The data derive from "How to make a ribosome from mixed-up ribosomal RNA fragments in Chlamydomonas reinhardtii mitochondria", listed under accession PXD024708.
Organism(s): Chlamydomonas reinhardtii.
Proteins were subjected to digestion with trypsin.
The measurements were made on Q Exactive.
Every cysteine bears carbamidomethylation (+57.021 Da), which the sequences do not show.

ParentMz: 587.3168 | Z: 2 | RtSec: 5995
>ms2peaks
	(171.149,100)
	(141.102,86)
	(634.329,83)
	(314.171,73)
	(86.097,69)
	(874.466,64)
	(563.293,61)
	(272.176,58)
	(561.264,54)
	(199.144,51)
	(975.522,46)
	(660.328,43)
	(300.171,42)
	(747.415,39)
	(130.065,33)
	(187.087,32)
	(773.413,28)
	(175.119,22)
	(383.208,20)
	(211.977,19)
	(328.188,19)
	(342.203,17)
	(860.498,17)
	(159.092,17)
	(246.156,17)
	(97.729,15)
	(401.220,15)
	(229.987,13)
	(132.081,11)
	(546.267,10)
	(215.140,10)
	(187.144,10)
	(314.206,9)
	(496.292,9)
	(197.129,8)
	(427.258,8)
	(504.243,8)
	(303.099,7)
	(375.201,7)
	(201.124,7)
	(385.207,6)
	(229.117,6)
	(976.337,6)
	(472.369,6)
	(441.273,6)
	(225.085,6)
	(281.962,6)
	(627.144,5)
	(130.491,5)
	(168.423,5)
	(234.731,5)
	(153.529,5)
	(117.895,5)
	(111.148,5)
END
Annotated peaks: y1 = 175.119, y2 = 246.156, y3 = 375.201, y4 = 504.243, y5 = 561.264, y6 = 660.328, y7 = 773.413, y8 = 874.466, b2 = 300.171, b3 = 401.220, b3-18 = 383.208, b4-18 = 496.292, a2 = 272.176, TLV internal = 314.206, imm(L/I) = 86.097, imm(W) = 159.092
Peptide call: LWTLVGEEAR (99%)
Mods: none; Chemical formula: C53H84N14O16; Calculated monoisotopic mass: 1172.6190 Da; Precursor mass error: +0.1 ppm; Explained intensity: 36%; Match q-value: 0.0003; Source protein: Large ribosomal subunit protein uL15/eL18 domain-containing protein (CHLRE_02g115200v5, A8I2T0); Position in protein: 78-87; Organism: Chlamydomonas reinhardtii; Measured neutral mass: 1172.619 Da
Probably co-isolated: VVDLLAPYQR, 2+, precursor 587.34. Ions: b2 = 199.144, b3 = 314.171, b4 = 427.258, y4 = 563.293, y5 = 634.329, y6 = 747.415, y7 = 860.498, y8 = 975.522